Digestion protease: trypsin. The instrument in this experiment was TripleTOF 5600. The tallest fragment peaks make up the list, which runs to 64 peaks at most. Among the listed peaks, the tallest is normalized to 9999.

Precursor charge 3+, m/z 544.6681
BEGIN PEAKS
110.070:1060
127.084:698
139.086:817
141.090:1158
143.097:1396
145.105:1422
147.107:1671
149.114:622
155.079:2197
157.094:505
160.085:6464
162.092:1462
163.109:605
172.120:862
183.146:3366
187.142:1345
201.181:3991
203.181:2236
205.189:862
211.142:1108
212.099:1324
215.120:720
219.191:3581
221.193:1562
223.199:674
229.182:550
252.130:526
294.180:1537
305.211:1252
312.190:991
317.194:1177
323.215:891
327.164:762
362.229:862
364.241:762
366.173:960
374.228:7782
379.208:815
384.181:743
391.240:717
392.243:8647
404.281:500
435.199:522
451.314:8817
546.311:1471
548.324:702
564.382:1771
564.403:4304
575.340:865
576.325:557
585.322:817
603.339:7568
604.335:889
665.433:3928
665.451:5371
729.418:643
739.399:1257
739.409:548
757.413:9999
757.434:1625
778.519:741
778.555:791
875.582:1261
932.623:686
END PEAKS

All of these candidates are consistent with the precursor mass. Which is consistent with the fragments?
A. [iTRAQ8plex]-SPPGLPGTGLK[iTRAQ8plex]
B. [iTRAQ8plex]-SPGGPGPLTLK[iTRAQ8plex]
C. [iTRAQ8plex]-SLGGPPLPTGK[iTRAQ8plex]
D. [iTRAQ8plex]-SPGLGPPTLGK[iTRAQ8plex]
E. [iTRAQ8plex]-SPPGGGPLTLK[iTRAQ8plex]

Selected: B, [iTRAQ8plex]-SPGGPGPLTLK[iTRAQ8plex]. Series b and y, matched ions: 3 for A, 10 for B, 2 for C, 3 for D and 8 for E.

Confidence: confident, 99%
Matched peaks: internal-PL = 211.142 | internal-PLT-H2O = 294.180 | cleaved tag = 305.211 | internal-PLT = 312.190 | internal-PGGPG = 366.173 | b1 = 392.243 | y1 = 451.314 | b3 = 546.311 | y2 = 564.403 | a4 = 575.340 | b4-H2O = 585.322 | b4 = 603.339 | y3 = 665.451 | a6 = 729.418 | b6-H2O = 739.399 | b6 = 757.413 | y4 = 778.519 | y5 = 875.582 | y6 = 932.623